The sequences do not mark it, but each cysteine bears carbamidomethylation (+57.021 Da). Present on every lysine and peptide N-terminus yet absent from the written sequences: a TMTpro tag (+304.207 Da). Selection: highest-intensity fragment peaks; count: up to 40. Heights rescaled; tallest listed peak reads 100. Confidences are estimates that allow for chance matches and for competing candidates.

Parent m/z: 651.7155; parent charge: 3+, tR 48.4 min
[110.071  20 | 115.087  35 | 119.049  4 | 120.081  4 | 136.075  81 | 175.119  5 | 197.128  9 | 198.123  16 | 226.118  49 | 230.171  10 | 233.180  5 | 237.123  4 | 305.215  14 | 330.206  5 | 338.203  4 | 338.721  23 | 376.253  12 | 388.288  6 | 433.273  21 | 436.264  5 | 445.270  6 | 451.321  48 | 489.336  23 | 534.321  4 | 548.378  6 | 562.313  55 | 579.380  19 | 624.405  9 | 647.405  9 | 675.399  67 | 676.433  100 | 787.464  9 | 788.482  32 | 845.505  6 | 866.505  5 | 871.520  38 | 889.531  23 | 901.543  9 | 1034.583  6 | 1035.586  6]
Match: QELITYPQPQK (confident, 99%)
Theoretical neutral mass: 1952.1228 Da
Bond coverage: 9 of 10
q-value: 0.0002
Taxon: Homo sapiens
Order taken from the database: P7-Q8
Ions assigned:
mz,ion
136.08,imm(Y)
198.12,int. PQ-CO
226.12,int. PQ
305.22,tag ion
330.21,y3-NH3++
338.72,y3++
433.27,b1+
451.32,y1+
534.32,a2+
562.31,b2+
579.38,y2+
647.41,a3+
675.40,b3+
676.43,y3+
787.46,y4-NH3+
788.48,b4+
871.52,b5-H2O+
889.53,b5+
901.54,y5+
1034.58,b6-H2O+
1035.59,b6-H2O+ isotope

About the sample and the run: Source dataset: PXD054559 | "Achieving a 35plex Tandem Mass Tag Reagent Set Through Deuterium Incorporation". The sample derives from Homo sapiens. Peptides were generated by digestion with trypsin. Fragmented by HCD.